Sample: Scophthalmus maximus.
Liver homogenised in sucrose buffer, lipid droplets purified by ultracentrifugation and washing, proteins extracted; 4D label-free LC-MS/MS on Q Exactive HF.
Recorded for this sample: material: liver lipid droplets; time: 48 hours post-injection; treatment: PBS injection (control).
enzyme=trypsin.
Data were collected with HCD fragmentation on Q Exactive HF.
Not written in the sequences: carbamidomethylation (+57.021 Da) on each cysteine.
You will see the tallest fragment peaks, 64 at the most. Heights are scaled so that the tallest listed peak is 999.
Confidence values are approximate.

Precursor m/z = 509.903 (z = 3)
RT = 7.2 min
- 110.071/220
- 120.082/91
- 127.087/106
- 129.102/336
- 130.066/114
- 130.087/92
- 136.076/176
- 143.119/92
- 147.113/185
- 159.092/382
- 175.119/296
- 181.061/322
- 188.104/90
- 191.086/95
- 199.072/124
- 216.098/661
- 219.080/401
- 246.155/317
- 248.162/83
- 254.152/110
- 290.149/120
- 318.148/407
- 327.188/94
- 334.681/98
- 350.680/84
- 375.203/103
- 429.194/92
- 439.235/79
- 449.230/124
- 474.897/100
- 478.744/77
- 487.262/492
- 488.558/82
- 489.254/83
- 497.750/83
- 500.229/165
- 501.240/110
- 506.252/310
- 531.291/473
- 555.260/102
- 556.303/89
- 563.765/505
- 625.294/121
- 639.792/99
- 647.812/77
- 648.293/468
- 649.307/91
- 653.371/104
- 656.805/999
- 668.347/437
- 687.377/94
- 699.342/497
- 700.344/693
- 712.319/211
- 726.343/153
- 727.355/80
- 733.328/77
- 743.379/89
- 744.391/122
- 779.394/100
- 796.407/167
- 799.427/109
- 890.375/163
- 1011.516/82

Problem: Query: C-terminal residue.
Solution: The residue is arginine (R).

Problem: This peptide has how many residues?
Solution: 13 residues.

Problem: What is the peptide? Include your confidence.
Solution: SQWDNTQHGVEAR (confidence 99%)

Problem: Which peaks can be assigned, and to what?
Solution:
110.07 → immonium H
159.09 → immonium W
175.12 → y_1
188.10 → y_3++
199.07 → b_2-NH3
216.10 → b_2
246.16 → y_2
334.68 → y_6++
375.20 → y_3
449.23 → y_8++
506.25 → y_9++
531.29 → y_5
555.26 → y_10-NH3++
563.77 → y_10++
648.29 → y_11-NH3++
656.81 → y_11++
668.35 → y_6
712.32 → y_12-NH3++
796.41 → y_7